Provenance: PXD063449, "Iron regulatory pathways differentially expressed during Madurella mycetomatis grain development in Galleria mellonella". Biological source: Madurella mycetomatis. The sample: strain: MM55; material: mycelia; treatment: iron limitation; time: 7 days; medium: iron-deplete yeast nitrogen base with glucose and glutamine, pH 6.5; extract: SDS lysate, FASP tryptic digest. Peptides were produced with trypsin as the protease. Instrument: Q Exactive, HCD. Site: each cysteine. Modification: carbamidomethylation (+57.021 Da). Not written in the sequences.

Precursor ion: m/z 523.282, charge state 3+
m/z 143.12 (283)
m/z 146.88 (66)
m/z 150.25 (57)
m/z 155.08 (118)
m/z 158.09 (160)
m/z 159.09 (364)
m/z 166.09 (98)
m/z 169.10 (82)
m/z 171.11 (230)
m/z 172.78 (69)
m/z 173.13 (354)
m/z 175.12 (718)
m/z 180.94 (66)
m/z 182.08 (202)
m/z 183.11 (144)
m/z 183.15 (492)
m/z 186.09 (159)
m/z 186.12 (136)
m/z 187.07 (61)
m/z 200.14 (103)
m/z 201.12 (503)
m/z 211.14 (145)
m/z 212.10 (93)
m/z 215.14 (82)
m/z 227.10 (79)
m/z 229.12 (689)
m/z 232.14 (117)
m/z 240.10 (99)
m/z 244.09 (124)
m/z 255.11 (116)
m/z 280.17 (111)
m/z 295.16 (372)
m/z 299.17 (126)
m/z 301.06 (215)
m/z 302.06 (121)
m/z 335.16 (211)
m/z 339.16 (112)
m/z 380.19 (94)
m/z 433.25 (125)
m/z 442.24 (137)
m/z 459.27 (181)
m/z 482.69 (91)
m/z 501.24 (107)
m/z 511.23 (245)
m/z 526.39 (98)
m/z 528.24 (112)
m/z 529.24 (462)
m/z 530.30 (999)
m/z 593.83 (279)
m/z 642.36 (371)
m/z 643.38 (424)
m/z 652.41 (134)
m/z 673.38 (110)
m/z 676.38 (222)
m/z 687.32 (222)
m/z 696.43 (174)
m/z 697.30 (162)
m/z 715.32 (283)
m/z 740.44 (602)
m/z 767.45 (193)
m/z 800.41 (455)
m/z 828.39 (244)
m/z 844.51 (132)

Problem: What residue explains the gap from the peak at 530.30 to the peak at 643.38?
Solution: The observed gap, 113.08, agrees with the residue mass of leucine or isoleucine (L/I), 113.08.

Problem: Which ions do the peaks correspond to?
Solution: {"y5+": 530.30, "y1+": 175.12, "y7+": 740.44, "b4+": 529.24, "a6+": 800.41, "y6+": 643.38, "Imm-W": 159.09, "b5+": 715.32, "b4-H2O+": 511.23, "b6+": 828.39, "a5+": 687.32, "y4+": 459.27, "b5-H2O+": 697.30, "y1-NH3+": 158.09, "y4-NH3+": 442.24, "internal IAN": 299.17, "b2-H2O+": 240.10}

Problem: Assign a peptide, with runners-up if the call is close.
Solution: EQDRWLPIANVAR (very high, 99%)

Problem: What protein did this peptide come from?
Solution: Nuclear transcription factor Y subunit beta (MMYC01_207434, A0A175VUW4), residues 44 to 56.

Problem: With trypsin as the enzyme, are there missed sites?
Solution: No cut occurred after R4, so the count is 1.

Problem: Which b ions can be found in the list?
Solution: b4, b5 and b6.

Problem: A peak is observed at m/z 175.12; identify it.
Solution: mz=175.12; ion=y1+; description=the last residue (R), charge 1+